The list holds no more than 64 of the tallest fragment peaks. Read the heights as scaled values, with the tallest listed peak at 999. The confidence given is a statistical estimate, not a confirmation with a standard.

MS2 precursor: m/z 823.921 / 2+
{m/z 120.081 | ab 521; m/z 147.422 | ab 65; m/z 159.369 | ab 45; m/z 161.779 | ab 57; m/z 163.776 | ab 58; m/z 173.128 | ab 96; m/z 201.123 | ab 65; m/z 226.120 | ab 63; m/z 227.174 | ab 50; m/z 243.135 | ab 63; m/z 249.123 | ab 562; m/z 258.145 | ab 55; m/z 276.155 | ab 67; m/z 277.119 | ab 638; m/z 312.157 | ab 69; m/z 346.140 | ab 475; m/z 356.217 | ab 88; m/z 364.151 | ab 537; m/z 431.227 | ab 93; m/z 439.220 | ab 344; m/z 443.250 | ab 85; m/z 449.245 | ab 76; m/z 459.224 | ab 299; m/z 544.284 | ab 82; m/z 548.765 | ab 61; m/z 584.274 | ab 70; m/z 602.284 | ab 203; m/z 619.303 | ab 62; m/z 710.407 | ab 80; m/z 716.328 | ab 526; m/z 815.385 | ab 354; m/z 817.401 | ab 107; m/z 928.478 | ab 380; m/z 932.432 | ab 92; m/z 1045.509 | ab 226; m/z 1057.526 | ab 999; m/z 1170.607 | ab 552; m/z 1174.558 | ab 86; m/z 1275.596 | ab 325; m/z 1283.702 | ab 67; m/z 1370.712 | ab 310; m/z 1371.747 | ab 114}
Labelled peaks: 120.081 (imm(F)) | 173.128 (internal-SL-CO) | 201.123 (internal-SL) | 227.174 (internal-LI) | 243.135 (internal-IE) | 249.123 (a2) | 258.145 (y2-H2O) | 276.155 (y2) | 277.119 (b2) | 346.140 (b3-H2O) | 356.217 (internal-LIE) | 364.151 (b3) | 439.220 (y3) | 443.250 (internal-ESLI) | 459.224 (b4-H2O) | 584.274 (y4-H2O) | 602.284 (y4) | 716.328 (y5) | 815.385 (y6) | 928.478 (y7) | 1057.526 (y8) | 1170.607 (y9) | 1283.702 (y10) | 1370.712 (y11)
Best hit: FESLIELVNYYEK 0.99
PTMs: none
Share of listed intensity explained: 81%
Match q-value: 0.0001
Protein's organism: Trichoplusia ni

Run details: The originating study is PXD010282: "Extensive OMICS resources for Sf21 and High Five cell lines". The study covers Spodoptera frugiperda and Trichoplusia ni. Protease: trypsin. Peaks come from MaxQuant's processed lists, in which most multiply charged fragments are given as 1+.